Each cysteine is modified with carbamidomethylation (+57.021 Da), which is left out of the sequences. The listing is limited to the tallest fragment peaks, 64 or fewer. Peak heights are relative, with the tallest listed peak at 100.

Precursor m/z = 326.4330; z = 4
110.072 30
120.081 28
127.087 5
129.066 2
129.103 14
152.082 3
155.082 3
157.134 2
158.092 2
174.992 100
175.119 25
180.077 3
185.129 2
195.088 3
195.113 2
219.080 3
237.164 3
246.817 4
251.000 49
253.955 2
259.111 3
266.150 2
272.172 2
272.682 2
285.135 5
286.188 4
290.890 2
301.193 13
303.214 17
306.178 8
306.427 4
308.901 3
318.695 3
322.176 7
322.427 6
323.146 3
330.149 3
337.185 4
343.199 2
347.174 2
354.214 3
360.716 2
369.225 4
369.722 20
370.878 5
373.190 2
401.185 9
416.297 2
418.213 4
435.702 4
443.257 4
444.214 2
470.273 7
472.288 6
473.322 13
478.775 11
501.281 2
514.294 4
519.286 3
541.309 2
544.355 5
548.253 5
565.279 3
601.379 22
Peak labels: {"immonium H": 110.07, "immonium F": 120.08, "int(GA)": 129.07, "y1-NH3": 158.09, "y1": 175.12, "int(HG)": 195.09, "int(M[+15.9949]A)": 219.08, "y4++": 237.16, "y7+++": 246.82, "b2-NH3": 259.11, "y5++": 272.68, "int(FH)": 285.14, "y2-NH3": 286.19, "y6++": 301.19, "y2": 303.21, "precursor-NH3++++": 322.18, "precursor-NH3++++ 13C": 322.43, "int(HGAG)": 323.15, "b3-NH3": 330.15, "y10+++": 343.20, "b3": 347.17, "b4-CH4SO": 354.21, "y7++": 369.72, "b4-NH3": 401.19, "y3": 416.30, "b4": 418.21, "b9-NH3++": 435.70, "y8++": 443.26, "b9++": 444.21, "y4": 473.32, "y9++": 478.78, "b5-CH4SO": 501.28, "y10++": 514.29, "y5": 544.36, "b5-NH3": 548.25, "b5": 565.28, "y6": 601.38}
Sequences that fit:
#1 KM[+15.9949]AAFHGAGLKR, probability 0.99
Mods: oxidation on M2; Theoretical neutral mass: 1301.7027 Da; Error: +0.2 ppm; Share of listed intensity explained: 53%; Bond coverage: 10 of 11; From protein: A disintegrin and metalloproteinase with thrombospondin motifs 4 (ADAMTS4, O75173); Protein's organism: Homo sapiens; Observed mass: 1301.703 Da

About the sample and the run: The sample was sourced from Homo sapiens. Acquired with HCD fragmentation.